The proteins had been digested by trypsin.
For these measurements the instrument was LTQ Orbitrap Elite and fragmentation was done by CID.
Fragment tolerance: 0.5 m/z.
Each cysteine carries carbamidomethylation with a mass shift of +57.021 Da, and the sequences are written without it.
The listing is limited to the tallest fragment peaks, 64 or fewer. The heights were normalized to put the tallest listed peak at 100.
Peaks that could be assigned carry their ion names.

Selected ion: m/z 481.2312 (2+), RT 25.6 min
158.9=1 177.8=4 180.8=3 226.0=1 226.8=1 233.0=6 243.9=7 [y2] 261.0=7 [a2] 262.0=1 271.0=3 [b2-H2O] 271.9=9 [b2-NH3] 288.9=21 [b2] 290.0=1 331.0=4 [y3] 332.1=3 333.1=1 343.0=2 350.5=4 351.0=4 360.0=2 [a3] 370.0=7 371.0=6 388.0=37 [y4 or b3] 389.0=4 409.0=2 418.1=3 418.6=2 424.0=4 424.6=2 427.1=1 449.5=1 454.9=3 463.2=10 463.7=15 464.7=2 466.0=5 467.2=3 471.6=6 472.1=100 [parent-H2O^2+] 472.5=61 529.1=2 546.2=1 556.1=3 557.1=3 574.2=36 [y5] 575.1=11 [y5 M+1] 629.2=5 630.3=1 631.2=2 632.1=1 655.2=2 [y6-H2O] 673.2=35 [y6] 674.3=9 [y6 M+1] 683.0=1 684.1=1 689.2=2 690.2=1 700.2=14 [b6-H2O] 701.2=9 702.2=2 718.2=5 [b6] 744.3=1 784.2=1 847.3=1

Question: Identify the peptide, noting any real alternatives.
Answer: CQVWGSPK
Reliability: 0.99

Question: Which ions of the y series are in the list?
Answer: y2, y3, y5 and y6.

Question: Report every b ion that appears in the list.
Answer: b2 and b6.

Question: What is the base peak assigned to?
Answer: The ion parent-H2O^2+ gives the peak at m/z 472.1; it corresponds to the whole peptide after loss of water.